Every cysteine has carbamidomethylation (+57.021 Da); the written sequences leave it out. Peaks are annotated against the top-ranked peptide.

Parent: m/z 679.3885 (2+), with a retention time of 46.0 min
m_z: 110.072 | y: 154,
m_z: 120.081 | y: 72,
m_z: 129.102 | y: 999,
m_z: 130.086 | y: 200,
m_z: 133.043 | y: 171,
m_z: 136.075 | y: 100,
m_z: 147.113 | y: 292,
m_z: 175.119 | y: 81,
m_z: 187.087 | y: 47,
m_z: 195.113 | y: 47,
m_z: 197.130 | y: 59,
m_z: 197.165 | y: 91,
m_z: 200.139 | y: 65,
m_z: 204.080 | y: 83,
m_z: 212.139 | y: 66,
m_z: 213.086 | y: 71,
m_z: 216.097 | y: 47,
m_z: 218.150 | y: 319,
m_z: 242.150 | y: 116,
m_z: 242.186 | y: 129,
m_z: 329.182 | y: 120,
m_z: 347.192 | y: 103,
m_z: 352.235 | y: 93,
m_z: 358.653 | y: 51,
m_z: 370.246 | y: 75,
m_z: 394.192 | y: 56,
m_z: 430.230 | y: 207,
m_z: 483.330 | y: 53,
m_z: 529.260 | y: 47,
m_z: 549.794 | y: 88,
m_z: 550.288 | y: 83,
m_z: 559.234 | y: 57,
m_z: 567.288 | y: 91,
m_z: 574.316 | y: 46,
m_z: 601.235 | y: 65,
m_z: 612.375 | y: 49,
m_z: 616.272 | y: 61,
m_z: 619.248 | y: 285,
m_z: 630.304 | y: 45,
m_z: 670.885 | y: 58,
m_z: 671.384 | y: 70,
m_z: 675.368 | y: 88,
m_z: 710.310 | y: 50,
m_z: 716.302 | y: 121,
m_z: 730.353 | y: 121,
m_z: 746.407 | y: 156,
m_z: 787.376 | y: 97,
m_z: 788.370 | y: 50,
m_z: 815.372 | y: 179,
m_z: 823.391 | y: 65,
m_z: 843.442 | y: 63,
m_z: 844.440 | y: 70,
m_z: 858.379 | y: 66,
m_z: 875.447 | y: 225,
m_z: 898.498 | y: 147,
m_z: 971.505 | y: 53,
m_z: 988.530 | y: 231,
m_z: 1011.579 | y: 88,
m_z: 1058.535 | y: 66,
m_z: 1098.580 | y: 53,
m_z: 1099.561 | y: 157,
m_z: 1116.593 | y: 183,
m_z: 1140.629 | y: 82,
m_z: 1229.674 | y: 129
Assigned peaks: 147.113 (y1), 218.150 (y2), 347.192 (y3), 574.316 (y5), 675.368 (y6), 746.407 (y7), 875.447 (y8), 988.530 (y9), 1116.593 (y10), 1229.674 (y11), 242.186 (b2), 370.246 (b3), 483.330 (b4), 612.375 (b5), 898.498 (b8), 1011.579 (b9), 1140.629 (b10), 129.102 (y1-18), 130.086 (y1-17), 200.139 (y2-18), 329.182 (y3-18), 971.505 (y9-17), 1098.580 (y10-18), 1099.561 (y10-17), 549.794 (y10-18^2), 550.288 (y10-17^2), 352.235 (b3-18), 216.097 (int(TN)), 242.150 (int(LQ))
Putative peptide: KLQLEATNIEAK 99%
Modified residues: none; Elemental formula: C59H104N16O20; Monoisotopic mass: 1356.7613 Da; Cleavages seen: 11 of 11; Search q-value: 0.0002; Protein's organism: Tenebrio molitor; Neutral mass: 1356.762 Da; Residues the ladder does not order: none

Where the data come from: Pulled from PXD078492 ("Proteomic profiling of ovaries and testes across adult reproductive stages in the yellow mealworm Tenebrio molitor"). Sample organism: Tenebrio molitor. Sample conditions: material: ovary; time: 1 days post-eclosion. Proteolytic enzyme: trypsin. Peptides were fragmented with HCD and the spectra were recorded on Q Exactive HF.